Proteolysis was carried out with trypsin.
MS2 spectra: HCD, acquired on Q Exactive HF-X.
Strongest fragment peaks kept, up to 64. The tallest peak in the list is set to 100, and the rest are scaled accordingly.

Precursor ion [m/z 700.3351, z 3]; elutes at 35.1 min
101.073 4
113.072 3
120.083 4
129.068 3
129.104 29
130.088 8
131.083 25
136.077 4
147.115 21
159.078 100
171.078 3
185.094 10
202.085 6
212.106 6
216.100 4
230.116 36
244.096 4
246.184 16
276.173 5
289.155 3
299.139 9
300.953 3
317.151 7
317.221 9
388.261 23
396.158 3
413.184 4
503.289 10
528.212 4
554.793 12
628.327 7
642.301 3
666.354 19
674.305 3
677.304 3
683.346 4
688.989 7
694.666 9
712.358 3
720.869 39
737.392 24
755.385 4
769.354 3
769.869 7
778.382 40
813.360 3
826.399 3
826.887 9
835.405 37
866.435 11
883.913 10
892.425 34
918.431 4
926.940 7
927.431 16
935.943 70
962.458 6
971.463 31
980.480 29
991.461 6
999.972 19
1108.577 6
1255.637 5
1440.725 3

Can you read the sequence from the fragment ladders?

The precursor has m/z 700.3351 and charge 3+, which gives a neutral mass of 2097.983 Da.

Reading from the C-terminal end, the y series starts at water plus a proton (19.018):
y1 147.115: +128.097 = K
y2 246.184: +99.069 = V
y3 317.221: +71.037 = A
y4 388.261: +71.040 = A
y5 503.289: +115.028 = D
y6 666.354: +163.065 = Y
y7 737.392: +71.038 = A
y8 866.435: +129.043 = E
y9 980.480: +114.045 = N
y10 1108.577: +128.097 = K
y11 1255.637: +147.060 = F
y13 1440.725: +185.088 = a gap consistent with A + N, or G + Q
From the final y ion to the full peptide (MH+): 658.27 = a gap that this step does not resolve

For the b series, read from the N-terminus and start from a proton (1.007):
b2 159.078: +158.071 = a gap consistent with A + S, or G + T
b3 230.116: +71.038 = A
b4 317.151: +87.035 = S

The complement of y 1440.725 lies 342.12 from b 317.151: a gap that this step does not resolve

Reading, N- to C-terminus: [158.071 Da]AS[342.12 Da][185.088 Da]FKNEAYDAAVK (unresolved stretches are given as masses).

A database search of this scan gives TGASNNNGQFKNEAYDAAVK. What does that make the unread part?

TG weighs 158.069, for the gap of 158.071.
NNN weighs 342.129, for the gap of 342.12.
GQ weighs 185.080, for the gap of 185.088.
Calculated mass 2097.972 Da; observed 2097.983 Da.

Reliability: highly likely
Peak identities: b2 at 159.078, y13^2+ at 720.869, b3 at 230.116, y9 at 980.480, y1-18 at 129.104, a2 at 131.083, y7 at 737.392, y4 at 388.261, y1 at 147.115, y6 at 666.354, y2 at 246.184, y10^2+ at 554.793, y8 at 866.435, y5 at 503.289, b4-18 at 299.139, y3 at 317.221, precursor-17^3+ at 694.666, y1-17 at 130.088, y11^2+ at 628.327, b4 at 317.151, y17-17^2+ at 926.940, b3-18 at 212.106, y10 at 1108.577, int SN at 202.085, y11 at 1255.637, int FK at 276.173, b6-17 at 528.212, immonium F at 120.083, immonium Y at 136.077, immonium Q at 101.073, b5-18 at 413.184, int GAS at 216.100, y12-18^2+ at 683.346, int NE at 244.096, y13-17^2+ at 712.358, int GA at 129.068, y15-17^2+ at 826.399, y13 at 1440.725, a4 at 289.155